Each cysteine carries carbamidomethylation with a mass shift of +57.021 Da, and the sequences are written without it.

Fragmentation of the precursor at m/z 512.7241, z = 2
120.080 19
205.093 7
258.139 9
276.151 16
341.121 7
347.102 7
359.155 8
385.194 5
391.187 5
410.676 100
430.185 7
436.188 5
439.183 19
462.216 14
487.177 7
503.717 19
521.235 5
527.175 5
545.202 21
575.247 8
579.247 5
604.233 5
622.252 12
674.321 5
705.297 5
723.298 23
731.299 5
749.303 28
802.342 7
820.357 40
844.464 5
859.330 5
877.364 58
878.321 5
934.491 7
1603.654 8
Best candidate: FGPTCADEK (almost certain)
Modified residues: only the fixed ones
Formula: C43H65N11O16S
Calculated monoisotopic mass: 1023.4331 Da
Explained intensity: 84%
Bonds covered: 8 of 8
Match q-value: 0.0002
From protein: Agrin (Agrn, A2ASQ1)
Protein positions: 1463-1471
Species: Mus musculus
Measured neutral mass: 1023.434 Da
Order taken from the database: none
Matched peaks: 276.151 y_2, 391.187 y_3, 462.216 y_4, 622.252 y_5, 723.298 y_6, 820.357 y_7, 410.676 y_7 2+, 877.364 y_8, 439.183 y_8 2+, 205.093 b_2, 749.303 b_7, 878.321 b_8, 258.139 y_2-H2O, 604.233 y_5-H2O, 705.297 y_6-H2O, 802.342 y_7-H2O, 430.185 y_8-H2O 2+, 385.194 b_4-H2O, 503.717 parent-H2O 2+, 347.102 CAD internal, 545.202 PTCAD internal, 120.080 Imm-F

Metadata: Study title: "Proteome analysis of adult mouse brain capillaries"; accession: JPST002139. Organism: Mus musculus. Conditions of this sample: time: adult. Peptides were generated by digestion with trypsin. Mass spectrometer: TripleTOF 5600.